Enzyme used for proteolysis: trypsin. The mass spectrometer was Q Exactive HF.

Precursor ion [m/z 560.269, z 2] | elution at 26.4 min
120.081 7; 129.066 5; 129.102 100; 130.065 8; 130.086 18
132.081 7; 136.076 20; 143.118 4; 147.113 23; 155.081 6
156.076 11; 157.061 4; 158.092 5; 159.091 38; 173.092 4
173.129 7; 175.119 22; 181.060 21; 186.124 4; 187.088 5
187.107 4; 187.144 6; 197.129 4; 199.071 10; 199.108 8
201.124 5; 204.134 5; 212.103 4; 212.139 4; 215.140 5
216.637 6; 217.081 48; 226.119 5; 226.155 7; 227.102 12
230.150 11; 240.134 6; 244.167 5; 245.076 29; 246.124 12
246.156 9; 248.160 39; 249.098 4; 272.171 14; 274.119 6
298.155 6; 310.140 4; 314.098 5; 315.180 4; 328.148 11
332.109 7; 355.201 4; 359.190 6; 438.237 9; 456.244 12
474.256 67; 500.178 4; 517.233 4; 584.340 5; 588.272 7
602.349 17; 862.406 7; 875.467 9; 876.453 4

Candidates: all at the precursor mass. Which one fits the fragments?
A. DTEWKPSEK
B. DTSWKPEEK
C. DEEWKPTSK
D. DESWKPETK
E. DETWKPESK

D, which is DESWKPETK. Matched b and y ions stand at 2 for A, 2 for B, 4 for C, 8 for D and 4 for E.

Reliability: 99%
Fragment assignments: 129.102 [y1-H2O], 130.086 [y1-NH3], 147.113 [y1], 159.091 [immonium W], 199.108 [internal-PE-CO], 217.081 [a2], 226.155 [internal-KP], 227.102 [internal-PE], 230.150 [y2-H2O], 245.076 [b2], 246.124 [internal-SW-CO], 248.160 [y2], 274.119 [internal-SW], 310.140 [internal-PET-H2O], 314.098 [b3-H2O], 315.180 [internal-WK], 328.148 [internal-PET], 332.109 [b3], 359.190 [y3-H2O], 438.237 [y7^2+], 456.244 [y4-H2O], 474.256 [y4], 500.178 [b4-H2O], 584.340 [y5-H2O], 602.349 [y5], 875.467 [y7]